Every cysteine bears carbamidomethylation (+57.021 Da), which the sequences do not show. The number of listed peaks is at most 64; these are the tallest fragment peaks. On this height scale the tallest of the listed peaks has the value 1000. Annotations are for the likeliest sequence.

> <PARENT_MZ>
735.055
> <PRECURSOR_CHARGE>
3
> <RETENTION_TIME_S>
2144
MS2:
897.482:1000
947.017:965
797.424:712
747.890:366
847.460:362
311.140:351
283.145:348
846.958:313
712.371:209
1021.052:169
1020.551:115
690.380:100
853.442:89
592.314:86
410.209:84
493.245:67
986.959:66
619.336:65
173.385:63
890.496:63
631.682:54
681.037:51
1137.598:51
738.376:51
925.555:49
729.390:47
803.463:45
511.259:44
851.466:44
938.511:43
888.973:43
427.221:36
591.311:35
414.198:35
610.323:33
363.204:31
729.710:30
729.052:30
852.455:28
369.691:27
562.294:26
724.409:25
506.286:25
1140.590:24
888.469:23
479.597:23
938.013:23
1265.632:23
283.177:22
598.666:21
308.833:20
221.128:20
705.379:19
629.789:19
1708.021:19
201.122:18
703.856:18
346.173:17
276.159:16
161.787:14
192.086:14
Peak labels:
y6+: 724.409
y10++: 619.336
y12++: 712.371
y13++: 747.890
y14++: 797.424
y15++: 846.958
y16++: 897.482
y17++: 947.017
y17+++: 631.682
y18++: 1020.551
b2+: 311.140
b3+: 410.209
b4+: 511.259
b5+: 610.323
y12-NH3++: 703.856
y16-H2O++: 888.469
y16-NH3++: 888.973
y17-H2O++: 938.013
y17-NH3++: 938.511
b4-H2O+: 493.245
b5-H2O+: 592.314
a2+: 283.145
p-H2O+++: 729.052
int(VT): 201.122
p-H2O+++ 13C: 729.390
y15++ 13C: 847.460
y18++ 13C: 1021.052
Putative peptide: YFVTVVAGELRDEHELLGR (prob. 0.99)
Monoisotopic mass: 2202.1433 Da
Intensity explained: 82%
Protein: Pvc16 N-terminal domain-containing protein (FEAC_27450, A0A0D8FQE4)
Residues: 84-102
Observed mass: 2202.143 Da
Order not fixed by the main ion series: G8-E9, L10-E13, H14-R19

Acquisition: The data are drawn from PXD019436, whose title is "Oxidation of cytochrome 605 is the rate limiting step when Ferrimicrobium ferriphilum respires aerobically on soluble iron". The sample analysed here came from Ferrimicrobium acidiphilum DSM 19497. Sample conditions: strain: DSM 19497; material: cells. Proteins were cut into peptides with trypsin. Precursors were fragmented using HCD; instrument: Orbitrap Fusion.